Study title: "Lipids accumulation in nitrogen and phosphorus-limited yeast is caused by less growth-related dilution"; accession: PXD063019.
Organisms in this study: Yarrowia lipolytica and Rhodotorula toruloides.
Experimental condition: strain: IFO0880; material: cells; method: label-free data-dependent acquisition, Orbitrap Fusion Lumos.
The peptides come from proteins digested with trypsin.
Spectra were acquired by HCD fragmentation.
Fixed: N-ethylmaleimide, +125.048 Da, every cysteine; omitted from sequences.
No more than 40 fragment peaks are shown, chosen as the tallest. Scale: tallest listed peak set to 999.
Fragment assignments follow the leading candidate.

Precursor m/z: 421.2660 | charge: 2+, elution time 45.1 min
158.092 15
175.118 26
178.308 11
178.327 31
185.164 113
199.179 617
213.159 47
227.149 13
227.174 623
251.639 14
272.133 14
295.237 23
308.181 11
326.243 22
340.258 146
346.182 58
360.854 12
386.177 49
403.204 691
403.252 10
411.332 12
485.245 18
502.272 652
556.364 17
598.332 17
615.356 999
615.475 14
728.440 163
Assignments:
| m/z | ion |
|---|---|
| 158.092 | y1-NH3 |
| 175.118 | y1 |
| 185.164 | internal LV-CO |
| 199.179 | a2 |
| 213.159 | internal LV |
| 227.174 | b2 |
| 251.639 | y6(2+) |
| 272.133 | y3-NH3 |
| 308.181 | y7(2+) |
| 326.243 | internal LLV |
| 340.258 | b3 |
| 346.182 | y4 |
| 386.177 | y5-NH3 |
| 403.204 | y5 |
| 485.245 | y6-NH3 |
| 502.272 | y6 |
| 598.332 | y7-NH3 |
| 615.356 | y7 |
| 728.440 | y8 |
Best hit: ILLVGGGGR (99%)
PTMs: none; Chemical formula: C37H68N12O10; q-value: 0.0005; Order not fixed by the main ion series: none